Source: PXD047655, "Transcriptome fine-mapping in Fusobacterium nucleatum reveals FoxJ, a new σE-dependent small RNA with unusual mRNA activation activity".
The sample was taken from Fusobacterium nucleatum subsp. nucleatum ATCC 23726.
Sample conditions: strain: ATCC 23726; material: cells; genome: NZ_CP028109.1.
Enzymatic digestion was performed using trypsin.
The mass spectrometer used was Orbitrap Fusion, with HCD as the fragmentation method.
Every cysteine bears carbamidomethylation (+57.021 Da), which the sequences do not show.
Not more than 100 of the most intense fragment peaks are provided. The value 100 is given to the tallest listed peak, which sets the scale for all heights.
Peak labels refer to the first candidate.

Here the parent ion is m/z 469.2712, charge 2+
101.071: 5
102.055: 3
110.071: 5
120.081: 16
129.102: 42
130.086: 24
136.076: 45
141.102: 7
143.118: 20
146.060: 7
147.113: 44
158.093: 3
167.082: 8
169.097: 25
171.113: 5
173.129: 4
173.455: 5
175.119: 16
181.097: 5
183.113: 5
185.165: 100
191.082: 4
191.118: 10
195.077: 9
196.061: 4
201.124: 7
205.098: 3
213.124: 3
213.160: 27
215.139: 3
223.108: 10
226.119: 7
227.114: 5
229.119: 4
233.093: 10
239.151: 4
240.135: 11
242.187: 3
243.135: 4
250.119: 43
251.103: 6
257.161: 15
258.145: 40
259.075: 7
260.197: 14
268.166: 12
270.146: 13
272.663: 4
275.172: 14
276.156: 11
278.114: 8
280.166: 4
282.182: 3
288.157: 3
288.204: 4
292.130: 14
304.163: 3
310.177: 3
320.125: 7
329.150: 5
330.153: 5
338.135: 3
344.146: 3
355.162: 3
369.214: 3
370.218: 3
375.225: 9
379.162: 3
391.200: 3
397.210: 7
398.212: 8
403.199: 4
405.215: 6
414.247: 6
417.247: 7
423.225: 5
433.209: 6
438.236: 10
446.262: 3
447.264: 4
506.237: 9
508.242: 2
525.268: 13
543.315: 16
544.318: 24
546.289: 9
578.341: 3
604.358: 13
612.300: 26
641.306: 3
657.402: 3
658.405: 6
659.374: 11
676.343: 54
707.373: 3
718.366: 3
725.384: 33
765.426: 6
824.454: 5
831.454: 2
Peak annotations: a2 at 185.165; imm(Y) at 136.076; y1 at 147.113; y1-H2O at 129.102; y2-NH3 at 258.145; y6 at 725.384; b2 at 213.160; y5 at 612.300; y1-NH3 at 130.086; y2-H2O at 257.161; y2 at 275.172; y4 at 525.268; internal LSS-H2O at 270.146; y3 at 438.236; internal SSY-H2O at 320.125; y7 at 824.454; imm(Q) at 101.071; internal SYQ at 379.162; internal LSS at 288.157; internal SSY at 338.135; y6-H2O at 707.373; y4-NH3 at 508.242
Possible peptides:
1) LVLSSYQK	99%
PTMs: none | Monoisotopic mass: 936.5280 Da | Mass error: -0.2 ppm | Matched intensity: 44% | Organism: Fusobacterium nucleatum | Measured neutral mass: 936.528 Da | Order taken from the database: none